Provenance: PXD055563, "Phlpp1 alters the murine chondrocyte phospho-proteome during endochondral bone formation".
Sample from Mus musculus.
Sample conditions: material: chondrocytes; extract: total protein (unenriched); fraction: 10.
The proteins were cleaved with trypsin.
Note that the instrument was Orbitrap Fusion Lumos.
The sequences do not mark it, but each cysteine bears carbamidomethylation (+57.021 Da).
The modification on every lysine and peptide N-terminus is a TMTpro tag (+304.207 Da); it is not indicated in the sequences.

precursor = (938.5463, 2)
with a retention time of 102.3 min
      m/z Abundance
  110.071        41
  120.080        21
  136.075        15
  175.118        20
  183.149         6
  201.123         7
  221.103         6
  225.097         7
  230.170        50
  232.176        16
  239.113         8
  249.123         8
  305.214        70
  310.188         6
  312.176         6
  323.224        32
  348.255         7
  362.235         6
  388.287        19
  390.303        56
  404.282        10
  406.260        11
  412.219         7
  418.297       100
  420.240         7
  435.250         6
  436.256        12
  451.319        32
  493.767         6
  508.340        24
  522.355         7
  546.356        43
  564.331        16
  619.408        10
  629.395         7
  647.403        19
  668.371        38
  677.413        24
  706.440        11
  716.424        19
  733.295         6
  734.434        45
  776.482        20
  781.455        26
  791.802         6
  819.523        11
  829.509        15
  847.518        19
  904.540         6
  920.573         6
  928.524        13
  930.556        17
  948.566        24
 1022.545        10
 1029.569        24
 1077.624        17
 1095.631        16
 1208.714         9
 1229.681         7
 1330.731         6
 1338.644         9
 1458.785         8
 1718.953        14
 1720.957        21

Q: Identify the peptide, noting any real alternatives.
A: IQTSITFLCGK
Assignment confidence: 0.99

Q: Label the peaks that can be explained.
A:
* 451.32 = y1
* 508.34 = y2
* 668.37 = y3
* 781.46 = y4
* 928.52 = y5
* 1029.57 = y6
* 1229.68 = y8
* 1330.73 = y9
* 1458.79 = y10
* 418.30 = b1
* 546.36 = b2
* 647.40 = b3
* 734.43 = b4
* 847.52 = b5
* 948.57 = b6
* 1095.63 = b7
* 1208.71 = b8
* 629.40 = b3-H2O
* 716.42 = b4-H2O
* 829.51 = b5-H2O
* 930.56 = b6-H2O
* 1077.62 = b7-H2O
* 390.30 = a1
* 619.41 = a3
* 706.44 = a4
* 819.52 = a5
* 920.57 = a6
* 201.12 = int. SI
* 249.12 = int. TF
* 120.08 = immonium F
* 305.21 = tag ion

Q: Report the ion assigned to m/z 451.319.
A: What appears at m/z 451.319 is y1, namely the last residue (K), charge 1+.

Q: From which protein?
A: Cation-independent mannose-6-phosphate receptor (Igf2r, Q07113), residues 121 to 131.

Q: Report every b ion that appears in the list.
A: b1, b2, b3, b4, b5, b6, b7 and b8.